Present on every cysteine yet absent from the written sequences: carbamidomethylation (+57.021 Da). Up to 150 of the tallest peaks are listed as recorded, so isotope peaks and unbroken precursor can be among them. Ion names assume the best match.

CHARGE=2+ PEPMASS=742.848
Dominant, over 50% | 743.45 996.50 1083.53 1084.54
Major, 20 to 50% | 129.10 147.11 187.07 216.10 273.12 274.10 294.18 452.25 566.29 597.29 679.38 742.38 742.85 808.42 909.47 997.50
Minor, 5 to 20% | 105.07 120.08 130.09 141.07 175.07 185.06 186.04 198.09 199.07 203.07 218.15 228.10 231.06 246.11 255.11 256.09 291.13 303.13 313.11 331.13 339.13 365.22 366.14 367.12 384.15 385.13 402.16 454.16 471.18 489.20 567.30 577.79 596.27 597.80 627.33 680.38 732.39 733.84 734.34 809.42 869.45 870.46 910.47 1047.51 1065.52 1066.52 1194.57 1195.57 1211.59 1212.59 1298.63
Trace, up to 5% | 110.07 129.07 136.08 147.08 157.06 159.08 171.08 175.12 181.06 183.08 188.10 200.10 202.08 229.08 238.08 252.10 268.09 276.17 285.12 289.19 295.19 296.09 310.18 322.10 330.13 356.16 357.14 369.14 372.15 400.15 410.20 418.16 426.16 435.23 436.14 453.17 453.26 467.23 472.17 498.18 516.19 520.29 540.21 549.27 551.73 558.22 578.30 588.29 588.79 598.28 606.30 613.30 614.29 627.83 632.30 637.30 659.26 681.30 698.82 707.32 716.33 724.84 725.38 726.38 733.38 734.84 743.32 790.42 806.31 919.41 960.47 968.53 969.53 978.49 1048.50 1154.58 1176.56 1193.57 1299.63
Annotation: 120.08 immonium F; 129.10 y1-H2O; 130.09 y1-NH3; 147.08 internal SS-CO; 147.11 y1; 157.06 internal SS-H2O; 159.08 a2; 175.07 internal SS; 185.06 internal DS-H2O; 187.07 b2; 188.10 internal SQ-CO; 198.09 internal SQ-H2O; 202.08 internal NS; 203.07 internal DS; 216.10 internal SQ; 246.11 a3; 255.11 internal NSA-H2O; 256.09 b3-H2O; 273.12 internal NSA; 274.10 b3; 276.17 y2-H2O; 285.12 internal SQS-H2O; 294.18 y2; 295.19 y2 isotope; 303.13 internal SQS; 313.11 internal DSQ-H2O; 331.13 internal DSQ; 365.22 y3; 384.15 b4-H2O; 385.13 b4-NH3; 402.16 b4; 418.16 internal DSQS; 435.23 y4-NH3; 452.25 y4; 453.26 y4 isotope; 471.18 b5-H2O; 472.17 b5-NH3; 489.20 b5; 549.27 y5-NH3; 558.22 b6-H2O; 566.29 y5; 567.30 y5 isotope; 597.29 y11-H2O^2; 597.80 y11-H2O^2 isotope; 606.30 y11^2; 659.26 b7-H2O; 679.38 y6; 680.38 y6 isotope; 698.82 y13-NH3^2; 707.32 y13^2; 733.84 parent-H2O^2; 734.34 parent-H2O^2 isotope; 734.84 parent-H2O^2 2nd isotope; 742.85 parent^2; 790.42 y7-H2O; 806.31 b8; 808.42 y7; 809.42 y7 isotope; 909.47 y8; 910.47 y8 isotope; 978.49 y9-H2O; 996.50 y9; 997.50 y9 isotope; 1065.52 y10-H2O; 1066.52 y10-H2O isotope; 1083.53 y10; 1084.54 y10 isotope; 1194.57 y11-NH3; 1195.57 y11-NH3 isotope; 1211.59 y11; 1212.59 y11 isotope; 1298.63 y12; 1299.63 y12 isotope
Best hit: ADSQSSTELNSAFK
Match confidence: 99%
Alternatives: none close
Elemental formula: C61H97N17O26 | Theoretical neutral mass: 1483.6791 Da | Backbone bonds with an ion: 13 of 13 | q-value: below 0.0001 | Source protein: Peptidyl-prolyl cis-trans isomerase (fkpA, A0A6L9JSC1) | Location: 28-41 | Species: Photorhabdus laumondii | Measured neutral mass: 1483.681 Da | Stretches of unproven order: none

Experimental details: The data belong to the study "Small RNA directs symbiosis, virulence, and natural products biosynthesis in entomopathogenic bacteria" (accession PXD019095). Organism(s): Photorhabdus laumondii. The peptides result from digestion with trypsin. Measured on Q Exactive.